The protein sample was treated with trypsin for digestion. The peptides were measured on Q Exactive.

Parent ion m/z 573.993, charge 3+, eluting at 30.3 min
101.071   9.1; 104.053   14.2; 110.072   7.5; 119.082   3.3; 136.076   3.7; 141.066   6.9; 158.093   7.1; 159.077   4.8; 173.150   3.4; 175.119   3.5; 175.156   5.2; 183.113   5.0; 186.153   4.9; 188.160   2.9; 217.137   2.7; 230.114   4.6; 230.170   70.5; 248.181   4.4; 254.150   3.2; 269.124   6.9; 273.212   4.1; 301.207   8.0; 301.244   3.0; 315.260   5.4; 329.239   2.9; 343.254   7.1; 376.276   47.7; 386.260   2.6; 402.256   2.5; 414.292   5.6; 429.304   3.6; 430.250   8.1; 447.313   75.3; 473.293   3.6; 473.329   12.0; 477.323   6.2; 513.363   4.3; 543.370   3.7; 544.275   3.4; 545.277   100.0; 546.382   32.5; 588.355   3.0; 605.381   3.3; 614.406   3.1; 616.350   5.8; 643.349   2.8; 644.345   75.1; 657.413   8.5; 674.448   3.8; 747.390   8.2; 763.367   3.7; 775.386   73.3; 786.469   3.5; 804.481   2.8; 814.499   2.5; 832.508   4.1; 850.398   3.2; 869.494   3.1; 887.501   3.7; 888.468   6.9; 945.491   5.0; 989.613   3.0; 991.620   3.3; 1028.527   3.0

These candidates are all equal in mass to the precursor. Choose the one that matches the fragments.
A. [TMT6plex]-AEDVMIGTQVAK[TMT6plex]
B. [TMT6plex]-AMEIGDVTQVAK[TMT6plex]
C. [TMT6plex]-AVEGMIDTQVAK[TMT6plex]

A.

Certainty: almost certain
Assigned peaks: 101.07 imm Q | 104.05 imm M | 141.07 int GT-H2O | 159.08 int GT | 230.11 int TQ | 230.17 cleaved tag | 273.21 a1+ | 301.21 b1+ | 376.28 y1+ | 402.26 a2+ | 429.30 y2-H2O+ | 430.25 b2+ | 447.31 y2+ | 545.28 b3+ | 546.38 y3+ | 588.36 y9++ | 616.35 a4+ | 644.35 b4+ | 657.41 y4-NH3+ | 747.39 a5+ | 775.39 b5+ | 814.50 y6-H2O+ | 832.51 y6+ | 888.47 b6+ | 945.49 b7+ | 1028.53 b8-H2O+